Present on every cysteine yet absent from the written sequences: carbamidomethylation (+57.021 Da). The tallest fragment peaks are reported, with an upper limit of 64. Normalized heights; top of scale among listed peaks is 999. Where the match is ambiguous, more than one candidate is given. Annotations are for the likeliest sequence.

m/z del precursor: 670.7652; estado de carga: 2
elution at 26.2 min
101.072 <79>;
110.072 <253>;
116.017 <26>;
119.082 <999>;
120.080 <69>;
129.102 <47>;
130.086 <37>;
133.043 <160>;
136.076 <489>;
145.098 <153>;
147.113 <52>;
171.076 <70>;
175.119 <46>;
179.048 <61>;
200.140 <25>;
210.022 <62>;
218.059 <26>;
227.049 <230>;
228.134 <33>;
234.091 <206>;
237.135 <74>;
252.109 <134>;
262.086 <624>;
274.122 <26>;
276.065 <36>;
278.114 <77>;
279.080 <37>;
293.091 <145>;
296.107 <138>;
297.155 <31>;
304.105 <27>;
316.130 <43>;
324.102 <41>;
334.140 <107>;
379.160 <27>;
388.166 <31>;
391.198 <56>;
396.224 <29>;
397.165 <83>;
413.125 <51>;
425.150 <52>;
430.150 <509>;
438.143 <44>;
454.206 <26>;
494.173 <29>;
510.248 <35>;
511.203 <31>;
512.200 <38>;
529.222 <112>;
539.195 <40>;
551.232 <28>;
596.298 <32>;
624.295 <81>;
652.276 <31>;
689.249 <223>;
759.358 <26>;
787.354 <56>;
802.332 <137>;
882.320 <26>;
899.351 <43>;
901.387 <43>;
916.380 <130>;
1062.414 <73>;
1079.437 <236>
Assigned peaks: y1 +C at 179.048 | y2 +N at 293.091 | y3 +H at 430.150 | y4 +V at 529.222 | y5 +C at 689.249 | y6 +L at 802.332 | y7 +N at 916.380 | y8 +Y at 1079.437 | b2 +TC at 262.086 | b3 +Y at 425.150 | b4 +N at 539.195 | b5 +L at 652.276 | y2-NH3 at 276.065 | y3-NH3 at 413.125 | y7-NH3 at 899.351 | y8-NH3 at 1062.414 | a2 at 234.091 | int. NL-CO at 200.140 | int. NL at 228.134 | int. VH at 237.135 | int. HN at 252.109 | int. LC at 274.122 | int. YN at 278.114 | int. CY-CO at 296.107 | int. CY at 324.102 | int. NLC at 388.166 | int. YNL at 391.198 | int. CVH at 397.165 | int. CYN at 438.143 | int. LCVH at 510.248 | int. CYNL at 551.232 | Imm-H at 110.072 | Imm-C(cam) at 133.043 | Imm-Y at 136.076
Leading candidate: TCYNLCVHNC
Match probability: 0.99
Mass error: +3.8 ppm | Matched intensity: 63% | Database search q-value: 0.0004 | Cleavage: one end was not made by the enzyme | Stretches of unproven order: T1-C2

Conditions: The runs appear to be proteomic (1 µg total) injections of what may be sand samples, possibly extracted with acetic acid. They fall into two groups (e1 and e2) with three runs each. Protease: trypsin. Fragmentation: HCD.